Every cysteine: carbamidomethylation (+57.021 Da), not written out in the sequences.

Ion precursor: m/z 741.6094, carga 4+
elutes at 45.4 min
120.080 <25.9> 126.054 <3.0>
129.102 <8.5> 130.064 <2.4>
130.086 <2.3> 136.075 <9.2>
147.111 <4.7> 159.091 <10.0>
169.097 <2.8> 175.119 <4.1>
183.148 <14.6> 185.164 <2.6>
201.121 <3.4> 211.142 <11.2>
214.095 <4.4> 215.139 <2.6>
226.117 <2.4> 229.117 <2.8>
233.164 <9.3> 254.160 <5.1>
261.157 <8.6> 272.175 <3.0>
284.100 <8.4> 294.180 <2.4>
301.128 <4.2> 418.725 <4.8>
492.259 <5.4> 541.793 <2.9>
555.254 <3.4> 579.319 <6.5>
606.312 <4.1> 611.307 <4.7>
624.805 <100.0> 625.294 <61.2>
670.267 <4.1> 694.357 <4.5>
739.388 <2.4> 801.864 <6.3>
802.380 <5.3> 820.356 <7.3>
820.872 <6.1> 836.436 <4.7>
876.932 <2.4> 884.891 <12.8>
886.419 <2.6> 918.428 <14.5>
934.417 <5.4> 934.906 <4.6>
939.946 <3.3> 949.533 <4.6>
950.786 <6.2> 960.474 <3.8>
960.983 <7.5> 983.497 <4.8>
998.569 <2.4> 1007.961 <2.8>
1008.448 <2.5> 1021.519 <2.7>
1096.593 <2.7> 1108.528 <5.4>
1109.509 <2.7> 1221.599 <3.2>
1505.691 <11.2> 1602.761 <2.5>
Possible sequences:
1. IPPRPPGYAFVEFEDPRDADDAIYGR: 0.90
Monoisotopic mass: 2962.4250 Da | Precursor mass error: -5.6 ppm | Matched intensity: 50% | Bond coverage: 10 of 25 | Neutral mass: 2962.408 Da | Order not fixed by the main ion series: P3-A9, F13-D15, P16-D20, A22-G25
Ion assignments: y11^2 624.81; imm(F) 120.08; a2 183.15; y24^3 918.43; y15^2 884.89; b2 211.14; imm(Y) 136.08; y14^2 820.36; y5 579.32; y25^3 950.79; y16^2 934.42; PR internal 254.16; b9 949.53; y6 694.36; y1 175.12; PRDAD internal 555.25; VE-CO internal 201.12; b5-H2O^2 272.18; VE internal 229.12; y17^2 1007.96; b10 1096.59

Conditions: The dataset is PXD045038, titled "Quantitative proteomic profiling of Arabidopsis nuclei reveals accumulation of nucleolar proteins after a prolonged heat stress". The sample was prepared from Arabidopsis thaliana. Recorded for this sample: strain: Col-0; material: seedling nuclei; time: 15-day-old seedlings; medium: MS medium with 1% sucrose; extract: nuclear protein extract. Cleavage enzyme: trypsin. The data come from Q Exactive Plus.